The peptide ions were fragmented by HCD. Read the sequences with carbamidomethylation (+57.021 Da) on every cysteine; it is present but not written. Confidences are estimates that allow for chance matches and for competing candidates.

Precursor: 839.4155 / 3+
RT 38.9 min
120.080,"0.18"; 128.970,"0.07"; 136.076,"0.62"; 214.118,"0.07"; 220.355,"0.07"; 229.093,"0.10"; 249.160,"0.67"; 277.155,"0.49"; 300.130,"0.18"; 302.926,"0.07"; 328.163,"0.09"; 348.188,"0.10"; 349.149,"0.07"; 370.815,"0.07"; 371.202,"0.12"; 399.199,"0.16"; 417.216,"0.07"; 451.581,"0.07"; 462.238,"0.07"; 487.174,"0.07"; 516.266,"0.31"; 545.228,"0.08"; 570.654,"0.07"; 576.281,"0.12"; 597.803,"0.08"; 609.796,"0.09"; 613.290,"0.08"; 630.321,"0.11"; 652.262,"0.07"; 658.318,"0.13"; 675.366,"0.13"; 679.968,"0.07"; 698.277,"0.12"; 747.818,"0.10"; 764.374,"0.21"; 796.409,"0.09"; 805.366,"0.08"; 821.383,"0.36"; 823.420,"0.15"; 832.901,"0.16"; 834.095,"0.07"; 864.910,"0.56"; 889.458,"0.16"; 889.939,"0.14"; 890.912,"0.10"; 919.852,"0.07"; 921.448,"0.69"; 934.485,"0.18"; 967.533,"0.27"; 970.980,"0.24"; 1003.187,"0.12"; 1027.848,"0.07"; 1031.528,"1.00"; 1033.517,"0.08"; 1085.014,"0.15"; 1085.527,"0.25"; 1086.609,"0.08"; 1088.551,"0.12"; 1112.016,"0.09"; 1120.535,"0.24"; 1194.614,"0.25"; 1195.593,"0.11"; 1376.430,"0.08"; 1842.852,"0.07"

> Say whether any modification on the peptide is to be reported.
Yes. What should be reported: oxidation on M21.

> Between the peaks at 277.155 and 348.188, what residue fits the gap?
Measured gap 71.033 versus residue mass 71.037: a match to alanine (A).

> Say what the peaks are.
- 764.374: y6+
- 934.485: y8+
- 1031.528: y9+
- 516.266: y9++
- 1194.614: y10+
- 597.803: y10++
- 821.383: y15++
- 864.910: y16++
- 921.448: y17++
- 970.980: y18++
- 1085.014: y20++
- 1120.535: y21++
- 277.155: b2+
- 348.188: b3+
- 462.238: b4+
- 576.281: b5+
- 967.533: y9-CH4SO+
- 832.901: y16-CH4SO++
- 1088.551: y21-CH4SO++
- 1112.016: y21-NH3++
- 658.318: b6-NH3+
- 249.160: a2+
- 214.118: internal NV
- 229.093: internal NN
- 300.130: internal ANN
- 328.163: internal NNV
- 349.149: internal YAN
- 399.199: internal ANNV
- 136.076: Imm-Y

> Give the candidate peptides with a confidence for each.
LYANNVLSGGTTMYPGIADRM(+15.99)QK
Certainty: 99%

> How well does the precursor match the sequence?
A theoretical m/z of 839.4139 puts the error at +1.9 ppm.

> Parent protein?
Actin, aortic smooth muscle (ACTA2, P62736), residues 295 to 317 (shared; other genes: 2).

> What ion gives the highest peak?
m/z 1031.528 is due to y9+, that is, the last 9 residues (PGIADRMQK), charge 1+.